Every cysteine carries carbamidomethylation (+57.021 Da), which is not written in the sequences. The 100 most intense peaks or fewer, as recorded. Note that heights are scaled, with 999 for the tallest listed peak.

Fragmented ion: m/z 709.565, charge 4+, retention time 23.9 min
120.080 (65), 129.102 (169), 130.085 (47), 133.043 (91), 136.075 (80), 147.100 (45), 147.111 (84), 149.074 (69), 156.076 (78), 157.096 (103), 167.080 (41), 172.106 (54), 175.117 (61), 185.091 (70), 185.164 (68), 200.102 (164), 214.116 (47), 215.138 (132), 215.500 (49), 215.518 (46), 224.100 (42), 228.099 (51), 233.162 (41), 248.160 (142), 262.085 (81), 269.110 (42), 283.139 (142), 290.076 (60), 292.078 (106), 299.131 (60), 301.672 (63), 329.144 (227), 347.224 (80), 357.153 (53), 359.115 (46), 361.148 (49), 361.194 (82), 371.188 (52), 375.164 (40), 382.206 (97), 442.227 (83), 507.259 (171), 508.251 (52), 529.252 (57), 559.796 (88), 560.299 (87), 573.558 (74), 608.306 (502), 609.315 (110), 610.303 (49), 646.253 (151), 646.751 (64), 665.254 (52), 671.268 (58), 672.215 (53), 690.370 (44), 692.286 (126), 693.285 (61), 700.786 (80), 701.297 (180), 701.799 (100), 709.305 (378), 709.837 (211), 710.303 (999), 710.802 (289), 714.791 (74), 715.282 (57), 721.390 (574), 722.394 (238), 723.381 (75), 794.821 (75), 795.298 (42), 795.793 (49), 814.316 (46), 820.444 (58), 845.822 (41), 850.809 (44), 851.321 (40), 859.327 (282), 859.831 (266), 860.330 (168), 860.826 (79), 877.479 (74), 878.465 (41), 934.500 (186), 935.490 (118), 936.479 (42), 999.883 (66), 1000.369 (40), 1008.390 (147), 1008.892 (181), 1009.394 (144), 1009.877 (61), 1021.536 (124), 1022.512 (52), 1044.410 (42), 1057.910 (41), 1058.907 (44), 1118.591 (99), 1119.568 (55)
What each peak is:
  147.11 y1
  248.16 y2
  347.22 y3
  507.26 y4
  608.31 y5
  721.39 y6
  361.19 y6^2
  820.44 y7
  877.48 y8
  934.50 y9
  1021.54 y10
  1118.59 y11
  559.80 y11^2
  292.08 b2
  672.22 b5
  665.25 b11^2
  714.79 b12^2
  794.82 b13^2
  859.33 b14^2
  1008.39 b18^2
  1057.91 b19^2
  129.10 y1-H2O
  130.09 y1-NH3
  850.81 b14-NH3^2
  999.88 b18-NH3^2
  157.10 internal GV
  167.08 internal PS-H2O
  185.09 internal PS
  214.12 internal GGV
  215.14 internal LT
  262.09 internal TC
  283.14 internal PGQ
  382.21 internal PGQV
  133.04 immonium C(cam)
  560.30 y11^2 13C
  722.39 y6 13C
  859.83 b14^2 13C
  860.33 b14^2 13C2
  860.83 b14^2 13C3
  1008.89 b18^2 13C
  1009.39 b18^2 13C2
Suggested sequence: MCQDHSCKPGQVCEPSGGVLTCVTK (0.99)
Molecular formula: C113H187N35O40S5
Calculated mass: 2834.2278 Da
Bond coverage: 16 of 24
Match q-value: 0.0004
Precursor neutral mass: 2834.231 Da
Cleavage: one end was not made by the enzyme
Stretches of unproven order: M1-C2, Q3-H5, S6-Q11

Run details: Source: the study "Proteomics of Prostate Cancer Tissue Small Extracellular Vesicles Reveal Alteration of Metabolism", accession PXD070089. Source species: Mus musculus. Sample conditions: material: prostate tissue small extracellular vesicles; extract: ultracentrifugation with iodixanol density cushion. For digestion, trypsin was used. Spectra from Q Exactive HF, fragmentation method HCD.